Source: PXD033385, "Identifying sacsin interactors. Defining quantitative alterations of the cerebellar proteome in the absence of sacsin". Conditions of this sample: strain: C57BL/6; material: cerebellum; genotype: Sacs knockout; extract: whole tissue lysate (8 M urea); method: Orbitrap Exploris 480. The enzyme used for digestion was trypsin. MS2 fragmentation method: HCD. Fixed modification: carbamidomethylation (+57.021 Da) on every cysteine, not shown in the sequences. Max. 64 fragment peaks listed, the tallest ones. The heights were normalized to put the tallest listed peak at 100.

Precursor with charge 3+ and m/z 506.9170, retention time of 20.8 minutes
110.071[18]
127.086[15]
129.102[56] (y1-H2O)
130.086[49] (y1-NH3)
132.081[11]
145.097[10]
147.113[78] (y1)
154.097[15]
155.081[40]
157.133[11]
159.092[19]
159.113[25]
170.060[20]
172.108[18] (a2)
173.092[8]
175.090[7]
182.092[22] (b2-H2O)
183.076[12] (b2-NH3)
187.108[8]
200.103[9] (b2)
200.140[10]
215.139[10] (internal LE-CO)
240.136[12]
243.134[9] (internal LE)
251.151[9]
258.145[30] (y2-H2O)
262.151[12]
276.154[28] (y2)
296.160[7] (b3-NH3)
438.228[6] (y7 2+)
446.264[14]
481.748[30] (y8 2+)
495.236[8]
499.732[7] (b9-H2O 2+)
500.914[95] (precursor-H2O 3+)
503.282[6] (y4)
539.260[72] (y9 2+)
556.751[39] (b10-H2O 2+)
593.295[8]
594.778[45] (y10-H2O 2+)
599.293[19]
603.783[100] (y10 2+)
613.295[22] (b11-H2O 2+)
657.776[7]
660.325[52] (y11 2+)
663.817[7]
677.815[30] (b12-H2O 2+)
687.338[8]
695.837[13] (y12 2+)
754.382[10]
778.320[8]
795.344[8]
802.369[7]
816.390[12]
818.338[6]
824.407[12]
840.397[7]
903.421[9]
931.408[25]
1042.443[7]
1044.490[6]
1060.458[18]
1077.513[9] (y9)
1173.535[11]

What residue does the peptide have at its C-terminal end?
K (lysine).

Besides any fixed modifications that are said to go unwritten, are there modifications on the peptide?
No, nothing to report.

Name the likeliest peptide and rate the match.
* QALEDSTRDNLEK - high